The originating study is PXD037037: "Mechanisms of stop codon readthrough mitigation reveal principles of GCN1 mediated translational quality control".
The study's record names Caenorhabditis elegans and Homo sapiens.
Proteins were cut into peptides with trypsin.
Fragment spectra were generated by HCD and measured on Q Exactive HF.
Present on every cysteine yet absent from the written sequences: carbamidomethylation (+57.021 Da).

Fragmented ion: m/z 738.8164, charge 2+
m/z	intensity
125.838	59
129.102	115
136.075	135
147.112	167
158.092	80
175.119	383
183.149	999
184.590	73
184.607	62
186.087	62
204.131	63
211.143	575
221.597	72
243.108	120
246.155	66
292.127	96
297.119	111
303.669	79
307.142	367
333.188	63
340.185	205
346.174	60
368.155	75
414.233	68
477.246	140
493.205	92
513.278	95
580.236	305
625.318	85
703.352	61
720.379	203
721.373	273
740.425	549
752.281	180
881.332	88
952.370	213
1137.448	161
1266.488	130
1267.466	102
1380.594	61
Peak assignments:
y1 +K: 147.112
y2 +C: 307.142
y4 +GE: 493.205
y5 +S: 580.236
y7 +GD: 752.281
y8 +E: 881.332
y9 +A: 952.370
y11 +GQ: 1137.448
y12 +E: 1266.488
b2 +PL: 211.143
b3 +E: 340.185
y1-18: 129.102
a2: 183.149
internal GQ-28: 158.092
internal GQ: 186.087
Leading candidate: PLEGQAEGDSGECK (near certain)
Modifications: only the fixed ones | Mass error: -1.1 ppm | Intensity explained: 54% | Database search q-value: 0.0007 | Source protein: Nuclear pore complex protein Nup50 (NUP50, Q9UKX7) | Taxon: Homo sapiens | Observed mass: 1475.618 Da | Order not fixed by the main ion series: P1-L2, G4-Q5, G8-D9, G11-E12